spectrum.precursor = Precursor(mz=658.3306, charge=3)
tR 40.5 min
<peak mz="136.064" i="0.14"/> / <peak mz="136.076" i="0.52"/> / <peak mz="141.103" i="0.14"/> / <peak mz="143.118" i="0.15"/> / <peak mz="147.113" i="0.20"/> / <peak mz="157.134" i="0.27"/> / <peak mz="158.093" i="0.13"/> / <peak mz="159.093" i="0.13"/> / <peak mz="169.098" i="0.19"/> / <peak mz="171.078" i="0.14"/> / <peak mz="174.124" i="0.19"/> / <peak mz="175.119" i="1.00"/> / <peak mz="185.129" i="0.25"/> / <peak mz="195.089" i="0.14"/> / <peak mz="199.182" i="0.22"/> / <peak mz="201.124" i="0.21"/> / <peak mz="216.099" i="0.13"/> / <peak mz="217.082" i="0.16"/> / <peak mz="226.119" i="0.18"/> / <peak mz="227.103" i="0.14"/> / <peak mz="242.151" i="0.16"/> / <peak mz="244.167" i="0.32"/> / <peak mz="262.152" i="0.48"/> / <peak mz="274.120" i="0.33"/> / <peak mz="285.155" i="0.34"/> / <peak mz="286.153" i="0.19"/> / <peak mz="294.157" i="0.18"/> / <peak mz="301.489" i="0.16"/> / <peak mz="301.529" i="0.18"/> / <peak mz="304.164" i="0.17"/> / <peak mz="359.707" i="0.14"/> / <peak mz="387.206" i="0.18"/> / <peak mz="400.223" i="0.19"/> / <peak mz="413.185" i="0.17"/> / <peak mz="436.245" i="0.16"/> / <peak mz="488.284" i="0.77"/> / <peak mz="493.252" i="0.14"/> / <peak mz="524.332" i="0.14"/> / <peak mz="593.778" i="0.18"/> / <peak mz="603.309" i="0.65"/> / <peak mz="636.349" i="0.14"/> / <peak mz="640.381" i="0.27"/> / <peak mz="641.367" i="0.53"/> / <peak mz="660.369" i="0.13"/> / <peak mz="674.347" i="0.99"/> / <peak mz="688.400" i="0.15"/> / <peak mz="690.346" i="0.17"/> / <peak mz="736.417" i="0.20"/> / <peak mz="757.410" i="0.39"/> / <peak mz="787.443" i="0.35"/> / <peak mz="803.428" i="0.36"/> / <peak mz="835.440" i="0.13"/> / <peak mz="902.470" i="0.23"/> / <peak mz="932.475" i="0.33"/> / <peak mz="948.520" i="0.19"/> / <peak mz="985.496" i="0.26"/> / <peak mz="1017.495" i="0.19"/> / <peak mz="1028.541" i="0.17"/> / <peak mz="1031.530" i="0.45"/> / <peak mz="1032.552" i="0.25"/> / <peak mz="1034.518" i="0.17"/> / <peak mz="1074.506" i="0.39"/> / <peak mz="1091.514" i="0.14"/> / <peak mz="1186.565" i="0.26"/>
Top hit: KVGHVNTYGDDLADALER - 99%
Theoretical neutral mass: 1971.9650 Da
Precursor mass error: +2.5 ppm
Bonds covered: 10 of 17
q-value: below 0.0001
Measured neutral mass: 1971.970 Da
Fragment annotation: 175.119 = y1, 304.164 = y2, 488.284 = y4, 603.309 = y5, 674.347 = y6, 787.443 = y7, 902.470 = y8, 1017.495 = y9, 1074.506 = y10, 736.417 = b7, 1186.565 = b11, 593.778 = b11++, 158.093 = y1-NH3, 286.153 = y2-H2O, 400.223 = y3-NH3, 359.707 = b7-H2O++, 294.157 = internal-VGH, 136.076 = imm Y

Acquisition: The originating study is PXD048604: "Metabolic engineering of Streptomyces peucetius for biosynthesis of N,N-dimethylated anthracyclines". Sample: Streptomyces peucetius subsp. caesius. Proteolysis: trypsin. Data were collected with HCD fragmentation on Q Exactive HF.